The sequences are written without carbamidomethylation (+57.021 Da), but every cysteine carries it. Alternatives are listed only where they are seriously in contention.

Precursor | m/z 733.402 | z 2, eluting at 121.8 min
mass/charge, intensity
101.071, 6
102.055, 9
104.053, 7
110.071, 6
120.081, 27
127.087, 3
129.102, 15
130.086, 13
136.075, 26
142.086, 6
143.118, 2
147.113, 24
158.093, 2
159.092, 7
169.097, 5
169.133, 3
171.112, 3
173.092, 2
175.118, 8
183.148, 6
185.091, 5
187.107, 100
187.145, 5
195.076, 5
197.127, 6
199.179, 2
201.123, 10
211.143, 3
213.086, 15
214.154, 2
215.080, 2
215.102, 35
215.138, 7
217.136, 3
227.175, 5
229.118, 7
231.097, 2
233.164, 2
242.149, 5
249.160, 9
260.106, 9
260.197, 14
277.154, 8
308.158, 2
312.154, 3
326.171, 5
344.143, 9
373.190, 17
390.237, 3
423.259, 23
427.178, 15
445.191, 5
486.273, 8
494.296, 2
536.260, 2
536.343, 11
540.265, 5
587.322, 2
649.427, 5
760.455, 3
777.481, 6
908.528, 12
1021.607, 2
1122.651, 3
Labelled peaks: y1 = 147.11; y2 = 260.20; y3 = 423.26; y4 = 536.34; y5 = 649.43; y6 = 777.48; y7 = 908.53; y8 = 1021.61; y9 = 1122.65; b2 = 215.10; b3 = 344.14; b4 = 445.19; y1-H2O = 129.10; y1-NH3 = 130.09; y6-NH3 = 760.46; b4-H2O = 427.18; b5-H2O = 540.27; a2 = 187.11; int. TL-CO = 187.15; int. TL-H2O = 197.13; int. LI-CO = 199.18; int. VE-CO = 201.12; int. ET-H2O = 213.09; int. QL-CO = 214.15; int. TL = 215.14; int. LI = 227.18; int. VE = 229.12; int. ET = 231.10; int. QL = 242.15; int. IY-CO = 249.16; int. MQ = 260.11; int. IY = 277.15; int. LMQ = 373.19; int. LIY = 390.24; int. LMQL = 486.27; imm. Q = 101.07; imm. E = 102.06; imm. M = 104.05; imm. Y = 136.08
Likeliest peptide: DVETLMQLIYLK
How sure: 99%
Modified residues: none
Molecular formula: C67H112N14O20S
Backbone bonds with an ion: 10 of 11
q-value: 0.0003
Measured neutral mass: 1464.789 Da
Order not shown by the fragments: D1-V2

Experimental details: Experimental condition: organism: human gut metagenome; material: feces. For digestion, trypsin was used. Acquisition was done on Q Exactive HF.